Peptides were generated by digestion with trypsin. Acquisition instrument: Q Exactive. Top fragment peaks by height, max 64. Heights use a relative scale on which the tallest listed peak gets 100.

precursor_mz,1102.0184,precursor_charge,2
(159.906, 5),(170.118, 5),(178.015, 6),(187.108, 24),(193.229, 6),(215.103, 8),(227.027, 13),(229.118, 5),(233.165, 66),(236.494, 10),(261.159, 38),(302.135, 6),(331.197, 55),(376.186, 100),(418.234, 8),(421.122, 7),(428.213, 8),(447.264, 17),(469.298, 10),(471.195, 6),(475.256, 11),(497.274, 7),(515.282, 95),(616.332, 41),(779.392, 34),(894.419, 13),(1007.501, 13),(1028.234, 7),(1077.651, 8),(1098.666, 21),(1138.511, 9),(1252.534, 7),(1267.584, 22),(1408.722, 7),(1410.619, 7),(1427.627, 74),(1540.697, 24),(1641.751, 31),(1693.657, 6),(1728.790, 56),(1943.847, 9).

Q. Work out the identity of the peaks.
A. b3 376.186; y5 515.282; y12 1427.627; a2 233.165; y15 1728.790; y3 331.197; y6 616.332; b2 261.159; y7 779.392; y14 1641.751; int(VS) 187.108; y13 1540.697; y11 1267.584; y9 1007.501; y8 894.419; b4 475.256; y4 418.234; int(DV) 215.103; int(C(+57.02)EM) 421.122; y5-H2O 497.274; int(DVS) 302.135; int(ID) 229.118

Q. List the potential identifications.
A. FIDVSTLC(+57.02)EMLDYTPSPSK
Assignment confidence: 99%

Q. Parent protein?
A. Mannose-6-phosphate isomerase (Mpi, Q68FX1), residues 302 to 320.

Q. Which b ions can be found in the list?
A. b2, b3 and b4.

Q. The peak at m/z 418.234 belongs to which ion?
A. What appears at m/z 418.234 is y4, namely the last 4 residues (SPSK), charge 1+.

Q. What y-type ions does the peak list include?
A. y3, y4, y5, y6, y7, y8, y9, y11, y12, y13, y14 and y15.